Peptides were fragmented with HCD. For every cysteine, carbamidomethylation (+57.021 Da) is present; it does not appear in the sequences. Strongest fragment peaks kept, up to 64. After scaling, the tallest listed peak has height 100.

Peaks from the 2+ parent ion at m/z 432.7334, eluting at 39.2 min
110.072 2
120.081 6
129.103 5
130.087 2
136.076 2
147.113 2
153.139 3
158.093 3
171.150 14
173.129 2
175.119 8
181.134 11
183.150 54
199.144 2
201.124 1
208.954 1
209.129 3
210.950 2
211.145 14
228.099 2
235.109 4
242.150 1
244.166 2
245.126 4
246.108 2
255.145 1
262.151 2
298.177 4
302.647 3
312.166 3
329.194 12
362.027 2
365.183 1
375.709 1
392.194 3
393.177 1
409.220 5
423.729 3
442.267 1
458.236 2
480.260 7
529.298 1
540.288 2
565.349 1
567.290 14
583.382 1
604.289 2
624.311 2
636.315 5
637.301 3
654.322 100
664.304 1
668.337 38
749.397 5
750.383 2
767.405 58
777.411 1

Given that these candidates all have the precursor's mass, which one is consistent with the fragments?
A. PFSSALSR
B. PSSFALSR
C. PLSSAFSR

Option C. Per candidate, the matched b and y ions number 4 for A, 3 for B and 9 for C.

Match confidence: 99%
Ion assignments: {"654.322": "y6", "767.405": "y7", "183.150": "a2", "211.145": "b2", "567.290": "y5", "175.119": "y1", "480.260": "y4", "120.081": "F immonium", "749.397": "y7-H2O", "409.220": "y3", "636.315": "y6-H2O", "235.109": "internal-FS", "245.126": "y2-NH3", "298.177": "b3", "392.194": "y3-NH3", "423.729": "precursor-H2O(2+)", "158.093": "y1-NH3", "637.301": "y6-NH3", "228.099": "internal-SSA-H2O", "750.383": "y7-NH3", "262.151": "y2", "246.108": "internal-SSA", "173.129": "internal-LS-CO", "201.124": "internal-LS", "393.177": "internal-SSAF"}